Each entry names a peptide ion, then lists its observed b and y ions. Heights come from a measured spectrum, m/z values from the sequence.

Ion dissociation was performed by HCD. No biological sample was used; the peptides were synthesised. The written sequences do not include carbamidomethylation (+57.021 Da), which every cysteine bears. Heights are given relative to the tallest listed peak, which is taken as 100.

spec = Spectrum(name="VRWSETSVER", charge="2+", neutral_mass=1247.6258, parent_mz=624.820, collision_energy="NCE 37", mz=np.array([175.119,256.177,304.162,329.669,380.193,403.230,423.709,442.256,473.243,490.262,529.288,575.286,591.310,658.331,720.352,759.378,807.384,846.410,945.479,993.464,1074.521]), I=np.array([89,24,6,1,2,6,2,3,2,11,4,14,34,20,17,8,60,38,21,100,30]), assignment=["y1","b2","y2","b5^2","b6^2","y3","b7^2","b3","b8^2","y4","b4","y9^2","y5","b5","y6","b6","y7","b7","b8","y8","b9"])

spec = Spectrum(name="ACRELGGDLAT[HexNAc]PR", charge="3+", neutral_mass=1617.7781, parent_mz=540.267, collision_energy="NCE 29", mz=np.array([175.119,232.075,272.172,388.176,430.190,486.732,517.219,522.251,576.299,630.303,647.336,694.362,744.346,760.420,859.373,932.468,972.457,989.490]), I=np.array([8,6,27,8,26,7,10,3,22,15,68,6,10,11,100,3,7,3]), assignment=["y1","b2","y2","b3","b8^2","b9^2","b4","b10^2","y3","b5","y4","y11^2","b7","y5","b8","y7","b9","y8"])

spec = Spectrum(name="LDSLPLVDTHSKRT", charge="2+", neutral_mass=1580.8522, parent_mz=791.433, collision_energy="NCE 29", mz=np.array([120.066,229.118,276.167,316.150,404.262,429.234,472.251,491.294,526.287,528.793,577.320,628.353,633.862,639.371,677.378,729.400,734.891,844.427,943.496,1056.580,1153.632,1266.716,1353.749]), I=np.array([1,17,3,45,2,3,6,5,2,2,94,4,9,2,17,20,5,26,15,9,100,2,2]), assignment=["y1","b2","y2","b3","y3","b4","y8^2","y4","b5","y9^2","y10^2","y5","y11^2","b6","y12^2","y6","y13^2","y7","y8","y9","y10","y11","y12"])

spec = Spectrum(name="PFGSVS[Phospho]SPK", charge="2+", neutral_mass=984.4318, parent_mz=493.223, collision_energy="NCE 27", mz=np.array([147.113,244.166,245.128,302.150,331.198,389.182,488.250,498.196,597.264,684.296,741.318,888.386]), I=np.array([17,28,100,16,12,7,4,3,5,5,61,38]), assignment=["y1","y2","b2","b3","y3","b4","b5","y4","y5","y6","y7","y8"])

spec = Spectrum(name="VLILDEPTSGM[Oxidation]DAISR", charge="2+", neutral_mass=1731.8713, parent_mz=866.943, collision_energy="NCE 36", mz=np.array([175.119,213.160,262.151,326.244,375.235,439.328,446.272,525.748,554.355,561.299,708.334,765.356,852.388,953.436,1050.488,1179.531,1294.558,1407.642]), I=np.array([7,100,10,29,4,2,32,9,2,6,2,7,9,7,53,11,14,7]), assignment=["y1","b2","y2","b3","y3","b4","y4","y10^2","b5","y5","y6","y7","y8","y9","y10","y11","y12","y13"])

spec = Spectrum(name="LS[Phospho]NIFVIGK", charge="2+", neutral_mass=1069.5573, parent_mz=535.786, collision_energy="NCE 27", mz=np.array([147.113,204.134,281.090,317.218,395.133,416.287,508.217,563.355,676.439,754.354,790.482,957.481]), I=np.array([16,78,17,57,3,45,7,100,25,3,37,26]), assignment=["y1","y2","b2","y3","b3","y4","b4","y5","y6","b6","y7","y8"])

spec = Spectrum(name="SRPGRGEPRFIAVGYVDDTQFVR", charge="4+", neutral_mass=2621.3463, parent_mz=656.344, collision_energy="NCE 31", mz=np.array([175.119,370.694,421.256,475.269,494.276,548.630,549.314,581.653,619.995,650.362,658.338,712.399,734.707,740.910,765.389,822.442,880.416,979.484]), I=np.array([33,33,17,17,33,83,50,67,83,83,83,17,17,50,33,50,100,33]), assignment=["y1","b7^2","y3","b13^3","b14^3","b15^3","y4","b16^3","b17^3","y5","b18^3","b13^2","b20^3","b14^2","y6","b15^2","y7","y8"])

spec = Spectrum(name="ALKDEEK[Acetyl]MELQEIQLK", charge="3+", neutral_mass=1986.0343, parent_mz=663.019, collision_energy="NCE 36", mz=np.array([147.113,185.128,260.197,388.255,428.250,428.724,501.340,557.293,630.382,686.336,758.441,856.441,871.525,987.482,1000.567,1116.524,1131.608]), I=np.array([42,22,59,53,30,34,53,27,72,45,80,100,81,32,43,39,9]), assignment=["y1","b2","y2","y3","b4","b7^2","y4","b5","y5","b6","y6","b7","y7","b8","y8","b9","y9"])

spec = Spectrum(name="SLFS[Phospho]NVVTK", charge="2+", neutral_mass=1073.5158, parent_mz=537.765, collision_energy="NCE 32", mz=np.array([147.113,201.123,248.160,347.229,348.192,437.707,446.297,494.249,560.340,727.339,874.407]), I=np.array([70,100,72,53,11,22,13,25,26,41,30]), assignment=["y1","b2","y2","y3","b3","y7^2","y4","y8^2","y5","y6","y7"])

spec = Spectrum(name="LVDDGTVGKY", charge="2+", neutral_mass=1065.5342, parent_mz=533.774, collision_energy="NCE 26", mz=np.array([182.081,213.160,310.176,328.187,367.198,443.214,466.266,477.232,567.314,601.283,624.335,700.351,739.362,854.389,885.468,953.457]), I=np.array([8,51,5,8,18,3,6,3,3,2,11,2,11,100,2,14]), assignment=["y1","b2","y2","b3","y3","b4","y4","y9^2","y5","b6","y6","b7","y7","y8","b9","y9"])

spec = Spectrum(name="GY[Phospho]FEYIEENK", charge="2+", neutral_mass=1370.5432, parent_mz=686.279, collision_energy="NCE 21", mz=np.array([147.113,261.156,301.058,390.198,448.127,519.241,536.253,577.169,632.325,657.768,740.233,795.388,853.317,924.431,982.359,1071.499,1111.402,1225.445]), I=np.array([15,17,88,24,47,99,6,76,79,10,59,100,58,49,18,75,10,6]), assignment=["y1","y2","b2","y3","b3","y4","y8^2","b4","y5","y9^2","b5","y6","b6","y7","b7","y8","b8","b9"])

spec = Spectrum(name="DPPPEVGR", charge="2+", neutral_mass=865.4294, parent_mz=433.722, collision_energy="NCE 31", mz=np.array([175.119,213.087,232.140,279.156,310.140,327.682,331.209,376.208,460.251,557.304,654.357]), I=np.array([2,17,1,13,6,35,9,6,5,58,100]), assignment=["y1","b2","y2","y5^2","b3","y6^2","y3","y7^2","y4","y5","y6"])

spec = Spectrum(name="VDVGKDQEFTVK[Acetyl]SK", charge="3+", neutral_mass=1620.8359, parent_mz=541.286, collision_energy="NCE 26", mz=np.array([215.103,234.145,252.163,302.687,314.171,376.221,404.250,436.211,503.319,560.269,604.366,626.333,654.843,704.378,742.373,751.435,761.891,871.416,880.477,1008.536,1018.484,1123.563]), I=np.array([25,4,1,1,2,3,9,3,10,1,19,6,52,100,1,12,92,9,3,1,2,7]), assignment=["b2","y2","y4^2","y5^2","b3","y6^2","y3","b8^2","y4","b10^2","y5","y10^2","y11^2","y12^2","b7","y6","y13^2","b8","y7","y8","b9","y9"])